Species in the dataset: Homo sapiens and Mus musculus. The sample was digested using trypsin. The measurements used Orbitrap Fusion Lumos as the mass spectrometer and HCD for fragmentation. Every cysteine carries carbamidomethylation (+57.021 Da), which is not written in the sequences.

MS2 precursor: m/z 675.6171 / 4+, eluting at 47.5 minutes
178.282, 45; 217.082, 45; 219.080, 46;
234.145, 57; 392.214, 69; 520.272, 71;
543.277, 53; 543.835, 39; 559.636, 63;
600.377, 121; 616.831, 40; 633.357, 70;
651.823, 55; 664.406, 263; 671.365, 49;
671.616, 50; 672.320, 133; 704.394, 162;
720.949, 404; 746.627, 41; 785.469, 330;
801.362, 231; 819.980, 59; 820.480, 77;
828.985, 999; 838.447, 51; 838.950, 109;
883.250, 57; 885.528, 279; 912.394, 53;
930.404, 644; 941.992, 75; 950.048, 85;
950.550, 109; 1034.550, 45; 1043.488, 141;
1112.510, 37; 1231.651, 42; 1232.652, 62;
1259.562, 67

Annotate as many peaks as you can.
234.15 [y2+] | 392.21 [y4+] | 520.27 [y5+] | 633.36 [y6+] | 704.39 [y7+] | 543.84 [y10++] | 600.38 [y11++] | 664.41 [y12++] | 720.95 [y13++] | 785.47 [y14++] | 828.99 [y15++] | 885.53 [y16++] | 950.05 [y17++] | 543.28 [b5+] | 672.32 [b6+] | 801.36 [b7+] | 930.40 [b8+] | 1043.49 [b9+] | 1259.56 [b11+] | 941.99 [b16++] | 819.98 [y15-H2O++] | 820.48 [y15-NH3++] | 912.39 [b8-H2O+] | 1112.51 [b10-H2O+] | 671.37 [parent-NH3++++] | 217.08 [int SE] | 671.62 [parent-NH3++++ isotope] | 950.55 [y17++ isotope]

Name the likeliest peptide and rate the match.
KLGEDEEELSELQLRLLALQSASK (99%)